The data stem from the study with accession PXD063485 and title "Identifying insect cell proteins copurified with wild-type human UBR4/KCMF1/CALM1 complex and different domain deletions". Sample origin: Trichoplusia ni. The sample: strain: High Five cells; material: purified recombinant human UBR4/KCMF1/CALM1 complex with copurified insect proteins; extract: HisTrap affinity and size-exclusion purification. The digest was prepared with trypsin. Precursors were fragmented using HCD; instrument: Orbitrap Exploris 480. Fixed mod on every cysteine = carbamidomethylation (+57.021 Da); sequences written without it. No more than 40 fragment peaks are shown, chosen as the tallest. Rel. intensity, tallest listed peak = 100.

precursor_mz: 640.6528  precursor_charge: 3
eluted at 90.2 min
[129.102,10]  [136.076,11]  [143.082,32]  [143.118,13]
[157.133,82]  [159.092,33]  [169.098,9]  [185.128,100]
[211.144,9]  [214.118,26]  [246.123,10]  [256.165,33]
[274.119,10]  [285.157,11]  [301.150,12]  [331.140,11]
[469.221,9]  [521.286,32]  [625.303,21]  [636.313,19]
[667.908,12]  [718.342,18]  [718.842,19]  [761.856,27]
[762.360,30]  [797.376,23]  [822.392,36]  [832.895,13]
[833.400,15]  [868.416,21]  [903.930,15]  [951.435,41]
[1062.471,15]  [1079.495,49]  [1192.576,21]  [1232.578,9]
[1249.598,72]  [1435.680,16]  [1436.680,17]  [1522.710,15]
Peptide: IAAAASWGLQEWDSMRK
Reliability: 99%
Next best: none in contention
Elemental formula: C85H130N24O25S
Mass error: +0.3 ppm
Cleavages seen: 13 of 16
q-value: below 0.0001
Protein match: Serine/threonine-protein kinase TOR (LOC113507623, A0A7E5WZH8)
Position in protein: 1460-1476
Identified fragments:
521.286 y4
636.313 y5
822.392 y6
951.435 y7
1079.495 y8
1192.576 y9
1249.598 y10
625.303 y10++
1435.680 y11
718.342 y11++
1522.710 y12
761.856 y12++
797.376 y13++
832.895 y14++
868.416 y15++
903.930 y16++
185.128 b2
256.165 b3
129.102 y1-H2O
1062.471 y8-NH3
1232.578 y10-NH3
157.133 a2
143.082 int(AA)
214.118 int(AAA)
246.123 int(SW-CO)
274.119 int(SW)
285.157 int(AAAA)
301.150 int(AAAS)
331.140 int(SWG)
159.092 imm. W
718.842 y11++ isotope
762.360 y12++ isotope
833.400 y14++ isotope
1436.680 y11 isotope